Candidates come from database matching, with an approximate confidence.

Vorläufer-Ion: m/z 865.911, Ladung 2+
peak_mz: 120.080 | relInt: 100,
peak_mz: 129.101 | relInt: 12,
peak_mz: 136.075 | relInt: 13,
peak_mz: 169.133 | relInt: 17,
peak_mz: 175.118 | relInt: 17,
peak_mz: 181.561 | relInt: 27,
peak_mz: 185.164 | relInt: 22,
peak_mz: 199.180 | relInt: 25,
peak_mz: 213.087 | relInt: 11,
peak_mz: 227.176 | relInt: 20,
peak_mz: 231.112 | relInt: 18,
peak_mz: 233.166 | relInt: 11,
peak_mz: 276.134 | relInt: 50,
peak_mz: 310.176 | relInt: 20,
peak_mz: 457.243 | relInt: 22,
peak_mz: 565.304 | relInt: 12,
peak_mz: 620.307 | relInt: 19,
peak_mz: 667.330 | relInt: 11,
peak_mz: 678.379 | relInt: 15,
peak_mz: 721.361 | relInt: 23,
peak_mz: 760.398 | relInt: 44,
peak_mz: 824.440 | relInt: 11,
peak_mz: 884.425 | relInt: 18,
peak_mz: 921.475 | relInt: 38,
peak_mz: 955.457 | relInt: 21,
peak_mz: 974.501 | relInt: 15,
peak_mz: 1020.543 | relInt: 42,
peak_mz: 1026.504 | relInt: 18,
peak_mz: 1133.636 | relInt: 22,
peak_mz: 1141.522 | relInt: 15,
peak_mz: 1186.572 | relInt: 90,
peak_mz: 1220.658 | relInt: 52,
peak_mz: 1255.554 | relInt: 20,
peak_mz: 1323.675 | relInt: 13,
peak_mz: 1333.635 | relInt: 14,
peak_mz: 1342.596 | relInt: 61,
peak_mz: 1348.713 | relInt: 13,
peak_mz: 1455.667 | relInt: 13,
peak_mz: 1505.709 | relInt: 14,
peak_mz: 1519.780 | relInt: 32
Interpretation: GAFLSNDAAYTYFYK (confidence 0.99)
Molecular formula: C83H111N17O24 | Calculated monoisotopic mass: 1729.7988 Da | Explained intensity: 41% | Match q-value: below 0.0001 | Source protein: Matrix metalloproteinase-15 (MMP15, P51511) | Protein positions: 516-530 | Organism: Homo sapiens | Residues the ladder does not order: G1-F3, Y14-K15
Peak assignments: y2 = 310.176; y3 = 457.243; y4 = 620.307; y5 = 721.361; y6 = 884.425; y7 = 955.457; y8 = 1026.504; y9 = 1141.522; y10 = 1255.554; y11 = 1342.596; y12 = 1455.667; b3 = 276.134; y1-H2O = 129.101; imm. F = 120.080; imm. Y = 136.075
Further peaks fit a co-eluting peptide: VIGNQSLVNELAFTAR (2+, m/z 866.47): y1 = 175.118; y8 = 921.475; y9 = 1020.543; y10 = 1133.636; y11 = 1220.658; y14 = 1519.780

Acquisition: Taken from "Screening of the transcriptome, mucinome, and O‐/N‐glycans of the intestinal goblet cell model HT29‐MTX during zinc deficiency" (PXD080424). The specimen is from Homo sapiens. Protein cleavage by trypsin. The instrument was Orbitrap Eclipse, and the fragmentation method was HCD.